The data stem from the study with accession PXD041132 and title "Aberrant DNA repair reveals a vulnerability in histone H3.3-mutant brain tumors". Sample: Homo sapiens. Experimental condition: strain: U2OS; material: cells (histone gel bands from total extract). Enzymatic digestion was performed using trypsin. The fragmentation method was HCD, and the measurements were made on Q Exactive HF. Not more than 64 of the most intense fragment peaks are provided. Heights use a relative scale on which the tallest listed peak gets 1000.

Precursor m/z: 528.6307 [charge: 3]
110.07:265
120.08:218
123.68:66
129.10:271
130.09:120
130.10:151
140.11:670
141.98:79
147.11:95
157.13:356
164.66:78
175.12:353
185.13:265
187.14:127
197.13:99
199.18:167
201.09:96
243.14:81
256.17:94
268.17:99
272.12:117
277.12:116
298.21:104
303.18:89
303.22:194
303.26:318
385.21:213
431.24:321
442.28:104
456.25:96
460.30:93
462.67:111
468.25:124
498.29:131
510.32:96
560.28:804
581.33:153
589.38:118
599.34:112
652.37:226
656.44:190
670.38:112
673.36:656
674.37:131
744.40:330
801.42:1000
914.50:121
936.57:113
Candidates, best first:
1) LAAELATLGALEQQR 0.98
Mods: none
Chemical formula: C68H118N20O23
Monoisotopic mass: 1582.8679 Da
Protein match: Protein FAM98C (FAM98C, Q17RN3)
Stretches of unproven order: L1-A2, A6-T7
Labelled peaks:
801.42 → y7
560.28 → y4
673.36 → y5
157.13 → a2
175.12 → y1
744.40 → y6
431.24 → y3
185.13 → b2
652.37 → b7-H2O
385.21 → b4
498.29 → b5
914.50 → y8
272.12 → int. AAE
670.38 → b7
201.09 → int. AE
256.17 → b3
303.18 → y2
243.14 → int. EL